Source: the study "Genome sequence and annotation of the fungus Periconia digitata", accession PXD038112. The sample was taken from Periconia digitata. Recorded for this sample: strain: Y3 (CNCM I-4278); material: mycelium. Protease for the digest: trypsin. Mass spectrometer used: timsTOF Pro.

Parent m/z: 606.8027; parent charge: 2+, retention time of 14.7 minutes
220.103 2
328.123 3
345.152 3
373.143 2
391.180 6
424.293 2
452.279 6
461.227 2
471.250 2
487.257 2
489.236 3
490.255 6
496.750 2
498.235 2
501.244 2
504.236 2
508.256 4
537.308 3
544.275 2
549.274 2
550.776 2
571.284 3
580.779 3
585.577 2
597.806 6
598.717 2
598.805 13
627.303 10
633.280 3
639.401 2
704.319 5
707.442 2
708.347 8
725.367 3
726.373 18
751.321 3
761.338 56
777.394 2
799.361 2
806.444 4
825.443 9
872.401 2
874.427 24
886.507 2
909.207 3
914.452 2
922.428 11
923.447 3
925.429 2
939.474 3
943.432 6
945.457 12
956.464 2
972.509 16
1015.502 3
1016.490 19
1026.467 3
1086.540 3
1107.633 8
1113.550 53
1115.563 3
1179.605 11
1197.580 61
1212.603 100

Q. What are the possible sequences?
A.
1) VPAAIGAEAEER [probable]

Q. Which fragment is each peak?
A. 761.338 is y7 | 1113.550 is y11 | 874.427 is y8 | 1016.490 is y10 | 945.457 is y9 | 452.279 is b5 | 597.806 is parent-H2O^2 | 704.319 is y6 | 633.280 is y5 | 504.236 is y4

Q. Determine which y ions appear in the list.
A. y4, y5, y6, y7, y8, y9, y10 and y11.